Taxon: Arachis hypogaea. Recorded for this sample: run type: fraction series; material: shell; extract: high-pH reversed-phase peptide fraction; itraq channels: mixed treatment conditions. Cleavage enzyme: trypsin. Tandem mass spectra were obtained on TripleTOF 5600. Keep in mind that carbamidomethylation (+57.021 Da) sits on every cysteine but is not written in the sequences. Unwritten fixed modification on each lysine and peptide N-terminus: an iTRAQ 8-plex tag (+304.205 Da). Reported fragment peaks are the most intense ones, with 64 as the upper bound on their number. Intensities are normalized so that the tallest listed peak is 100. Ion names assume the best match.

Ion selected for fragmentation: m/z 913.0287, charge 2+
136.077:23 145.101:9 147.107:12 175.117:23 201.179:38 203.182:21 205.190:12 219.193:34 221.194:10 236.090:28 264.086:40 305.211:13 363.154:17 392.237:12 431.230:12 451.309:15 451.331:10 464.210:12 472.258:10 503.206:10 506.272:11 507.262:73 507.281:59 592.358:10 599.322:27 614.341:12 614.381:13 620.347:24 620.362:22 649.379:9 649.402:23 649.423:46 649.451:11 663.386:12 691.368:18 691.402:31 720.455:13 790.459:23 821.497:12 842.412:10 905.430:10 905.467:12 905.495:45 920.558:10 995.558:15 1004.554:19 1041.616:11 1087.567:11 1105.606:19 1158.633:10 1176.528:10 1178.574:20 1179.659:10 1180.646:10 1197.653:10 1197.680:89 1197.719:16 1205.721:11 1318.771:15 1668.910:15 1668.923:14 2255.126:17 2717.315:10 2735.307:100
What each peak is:
- y3, 649.423
- y4, 720.455
- y5, 821.497
- y6, 920.558
- y9, 1205.721
- y10, 1318.771
- b1, 392.237
- b2, 507.281
- b3, 620.362
- b4, 691.402
- b5, 790.459
- b6, 905.495
- b7, 1004.554
- b8, 1105.606
- b9-18, 1158.633
- a3, 592.358
- whole tag, 305.211
Proposed peptide: SDIAVDVTAPTK
How sure: secure, 99%
Modified residues: only the fixed ones
Mass error: -1.4 ppm
Share of listed intensity explained: 28%
Bonds covered: 9 of 11
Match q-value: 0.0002
Taxon: Arachis hypogaea
Residues the ladder does not order: P10-K12